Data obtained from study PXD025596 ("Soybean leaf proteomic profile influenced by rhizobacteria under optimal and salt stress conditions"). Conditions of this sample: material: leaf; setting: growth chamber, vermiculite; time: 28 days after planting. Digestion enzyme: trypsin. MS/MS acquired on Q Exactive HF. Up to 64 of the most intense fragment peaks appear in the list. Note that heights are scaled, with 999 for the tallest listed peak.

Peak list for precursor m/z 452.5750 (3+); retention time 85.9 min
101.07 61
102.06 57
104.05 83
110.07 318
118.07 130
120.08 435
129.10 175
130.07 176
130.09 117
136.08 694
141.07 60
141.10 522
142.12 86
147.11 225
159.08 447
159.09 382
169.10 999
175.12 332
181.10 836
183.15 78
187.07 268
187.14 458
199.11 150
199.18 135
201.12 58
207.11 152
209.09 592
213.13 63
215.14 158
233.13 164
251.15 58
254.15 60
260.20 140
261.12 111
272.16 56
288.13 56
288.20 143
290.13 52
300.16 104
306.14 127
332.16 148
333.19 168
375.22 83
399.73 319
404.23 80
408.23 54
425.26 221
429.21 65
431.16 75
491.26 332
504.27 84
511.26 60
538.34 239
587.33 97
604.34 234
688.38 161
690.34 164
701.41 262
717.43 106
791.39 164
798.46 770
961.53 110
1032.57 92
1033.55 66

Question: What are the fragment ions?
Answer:
m/z 175.12: y1 +R
m/z 288.20: y2 +I
m/z 425.26: y3 +H
m/z 213.13: y3++
m/z 538.34: y4 +L
m/z 701.41: y5 +Y
m/z 798.46: y6 +P
m/z 399.73: y6++
m/z 961.53: y7 +Y
m/z 1032.57: y8 +A
m/z 408.23: y3-NH3
m/z 209.09: b2-H2O
m/z 306.14: b3-H2O
m/z 102.06: a1
m/z 199.11: a2
m/z 332.16: internal-PAY
m/z 429.21: internal-PPAY
m/z 511.26: internal-PYLH
m/z 110.07: immonium H
m/z 136.08: immonium Y

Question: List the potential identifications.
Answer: EPPAYPYLHIR
Conf.: 0.99
Not ruled out: n/a

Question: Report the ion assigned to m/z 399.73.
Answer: m/z 399.73: y6++, the last 6 residues (PYLHIR), charge 2+.